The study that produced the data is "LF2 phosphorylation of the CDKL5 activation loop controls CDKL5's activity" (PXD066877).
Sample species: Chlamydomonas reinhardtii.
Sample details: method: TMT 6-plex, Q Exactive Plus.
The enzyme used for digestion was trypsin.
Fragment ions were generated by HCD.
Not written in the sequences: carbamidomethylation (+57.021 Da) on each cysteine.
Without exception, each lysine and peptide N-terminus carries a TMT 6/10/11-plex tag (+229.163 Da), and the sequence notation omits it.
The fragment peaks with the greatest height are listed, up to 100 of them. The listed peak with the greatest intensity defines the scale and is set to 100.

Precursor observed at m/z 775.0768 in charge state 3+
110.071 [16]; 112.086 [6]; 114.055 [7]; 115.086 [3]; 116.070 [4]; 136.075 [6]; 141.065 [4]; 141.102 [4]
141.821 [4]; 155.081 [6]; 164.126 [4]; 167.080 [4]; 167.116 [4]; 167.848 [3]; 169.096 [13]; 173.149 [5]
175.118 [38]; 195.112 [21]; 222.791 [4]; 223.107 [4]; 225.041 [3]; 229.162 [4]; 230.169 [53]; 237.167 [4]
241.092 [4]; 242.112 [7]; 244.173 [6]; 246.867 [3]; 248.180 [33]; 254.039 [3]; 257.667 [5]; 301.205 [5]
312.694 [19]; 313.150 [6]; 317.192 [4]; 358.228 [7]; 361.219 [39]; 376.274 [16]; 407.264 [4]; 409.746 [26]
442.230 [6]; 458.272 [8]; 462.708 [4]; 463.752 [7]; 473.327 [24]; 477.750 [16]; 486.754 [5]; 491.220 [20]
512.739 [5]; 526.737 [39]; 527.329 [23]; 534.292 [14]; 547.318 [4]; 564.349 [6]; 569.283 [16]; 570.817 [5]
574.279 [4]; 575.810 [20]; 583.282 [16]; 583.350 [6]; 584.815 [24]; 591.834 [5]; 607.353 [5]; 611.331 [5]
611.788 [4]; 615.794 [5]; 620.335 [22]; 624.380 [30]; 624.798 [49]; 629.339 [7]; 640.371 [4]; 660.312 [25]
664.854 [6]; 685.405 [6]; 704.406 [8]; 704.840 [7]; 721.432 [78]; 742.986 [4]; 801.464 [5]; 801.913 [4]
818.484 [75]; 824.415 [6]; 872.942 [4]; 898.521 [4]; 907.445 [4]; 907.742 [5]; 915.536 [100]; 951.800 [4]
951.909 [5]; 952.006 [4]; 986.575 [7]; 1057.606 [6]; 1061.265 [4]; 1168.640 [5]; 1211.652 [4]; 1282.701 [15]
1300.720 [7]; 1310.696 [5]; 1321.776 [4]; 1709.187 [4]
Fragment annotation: 915.536 [y9], 721.432 [y7], 818.484 [y8], 230.169 [whole tag], 624.798 [b10-H2O++], 361.219 [y7++], 526.737 [b8++], 175.118 [y1], 624.380 [y6], 409.746 [y8++], 660.312 [b11-H2O++], 584.815 [b10-H3PO4++], 527.329 [y5], 620.335 [b11-H3PO4++], 195.112 [internal PP], 491.220 [b7++], 312.694 [y6++], 477.750 [b8-H3PO4++], 583.282 [b9++], 534.292 [b9-H3PO4++], 169.096 [internal AP], 458.272 [y9++], 704.406 [y7-NH3], 986.575 [y10], 358.228 [b1], 704.840 [b12++], 583.350 [b3-H3PO4], 112.086 [immonium R-NH3], 1057.606 [y11], 442.230 [b7-H3PO4++], 1310.696 [b12-H3PO4], 801.464 [y8-NH3], 257.667 [b2++], 607.353 [y6-NH3], 640.371 [b4-H3PO4], 167.116 [internal PP-CO], 462.708 [b6++], 574.279 [b9-H2O++], 547.318 [internal PPPLAA], 141.102 [internal AP-CO], 317.192 [y3]
Likeliest peptide: QRS[Phospho]GEGGALTAAPPPPPLAAR - 99%
Formula: C95[13C]4H165N29[15N]O32P
Precursor mass error: +1.6 ppm
Intensity explained: 69%
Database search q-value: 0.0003
Source protein: Uncharacterized protein (CHLRE_02g100800v5, A0A2K3E2A3)
Residues: 444-464
Taxon: Chlamydomonas reinhardtii